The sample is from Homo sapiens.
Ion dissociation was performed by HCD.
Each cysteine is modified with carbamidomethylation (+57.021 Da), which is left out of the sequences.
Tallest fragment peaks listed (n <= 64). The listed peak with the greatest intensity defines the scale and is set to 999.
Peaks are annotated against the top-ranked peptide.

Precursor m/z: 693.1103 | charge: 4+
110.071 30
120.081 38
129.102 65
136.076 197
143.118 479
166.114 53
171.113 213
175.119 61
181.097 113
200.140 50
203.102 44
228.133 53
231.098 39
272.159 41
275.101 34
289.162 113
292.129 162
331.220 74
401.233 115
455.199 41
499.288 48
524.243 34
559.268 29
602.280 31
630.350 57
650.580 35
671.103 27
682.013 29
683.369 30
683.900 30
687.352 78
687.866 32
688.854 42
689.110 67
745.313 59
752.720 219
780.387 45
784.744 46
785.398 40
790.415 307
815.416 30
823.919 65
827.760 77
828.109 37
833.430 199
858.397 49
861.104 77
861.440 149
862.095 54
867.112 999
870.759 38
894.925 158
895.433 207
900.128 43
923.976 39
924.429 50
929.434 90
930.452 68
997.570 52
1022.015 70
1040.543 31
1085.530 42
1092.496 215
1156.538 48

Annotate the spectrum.
867.11 = y22^3, 143.12 = a2, 790.42 = y20^3, 752.72 = y19^3, 171.11 = b2, 833.43 = y21^3, 401.23 = y6^2, 687.35 = y11^2, 331.22 = y2, 1022.02 = y17^2, 689.11 = precursor-NH3^4+i, 823.92 = y13^2, 175.12 = y1, 166.11 = y2^2, 203.10 = internal TE-CO, 900.13 = y23^3, 688.85 = precursor-NH3^4, 272.16 = b3, 231.10 = internal TE

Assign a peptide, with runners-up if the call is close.
AVTELGRPVAESWNSQKDILEDRR
Reliability: confident

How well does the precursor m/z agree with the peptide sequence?
Expected m/z 693.1124; deviation -3.1 ppm.

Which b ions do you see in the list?
b2 and b3.

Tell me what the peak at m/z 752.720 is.
The ion y19^3 gives the peak at m/z 752.720; it corresponds to the last 19 residues (GRPVAESWNSQKDILEDRR), charge 3+.